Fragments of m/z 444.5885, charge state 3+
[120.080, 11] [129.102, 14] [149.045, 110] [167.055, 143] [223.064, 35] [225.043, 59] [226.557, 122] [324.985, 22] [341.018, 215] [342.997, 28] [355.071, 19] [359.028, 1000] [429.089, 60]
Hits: {"VFKDPVNMLLR": "low"}
Neutral mass: 1330.744 Da
Fragment assignments: immonium F = 120.080

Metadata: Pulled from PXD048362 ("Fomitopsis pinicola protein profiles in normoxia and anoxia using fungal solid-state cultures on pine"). The sample under study is from Fomitopsis pinicola. The digest was prepared with trypsin. Instrument: Orbitrap Exploris 480.